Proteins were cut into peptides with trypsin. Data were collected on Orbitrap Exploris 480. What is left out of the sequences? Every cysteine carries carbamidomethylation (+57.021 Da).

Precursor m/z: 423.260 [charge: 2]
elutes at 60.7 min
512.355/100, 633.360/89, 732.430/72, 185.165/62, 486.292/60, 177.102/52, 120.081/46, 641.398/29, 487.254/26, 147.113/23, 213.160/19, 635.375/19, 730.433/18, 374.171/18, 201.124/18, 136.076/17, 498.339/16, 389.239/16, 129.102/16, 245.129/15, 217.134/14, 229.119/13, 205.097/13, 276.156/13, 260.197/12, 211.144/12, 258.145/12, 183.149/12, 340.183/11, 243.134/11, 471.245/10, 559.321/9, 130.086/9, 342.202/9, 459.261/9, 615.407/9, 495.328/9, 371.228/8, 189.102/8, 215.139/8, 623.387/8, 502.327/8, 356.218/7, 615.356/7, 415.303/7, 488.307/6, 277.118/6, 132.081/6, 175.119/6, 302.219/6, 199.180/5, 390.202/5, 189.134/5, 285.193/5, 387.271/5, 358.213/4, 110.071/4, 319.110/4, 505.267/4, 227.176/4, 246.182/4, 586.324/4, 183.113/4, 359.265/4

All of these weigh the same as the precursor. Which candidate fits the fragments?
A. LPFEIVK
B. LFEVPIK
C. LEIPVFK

A (LPFEIVK). Count of matched b and y ions: 9 for A, 5 for B and 4 for C.

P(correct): 95%
Identified fragments:
147.113	y1 +K
246.182	y2 +V
359.265	y3 +I
488.307	y4 +E
635.375	y5 +F
732.430	y6 +P
211.144	b2 +LP
358.213	b3 +F
487.254	b4 +E
129.102	y1-H2O
130.086	y1-NH3
183.149	a2
459.261	a4
342.202	internal-EIV
374.171	internal-PFE
390.202	internal-FEI
586.324	internal-PFEIV
120.081	imm(F)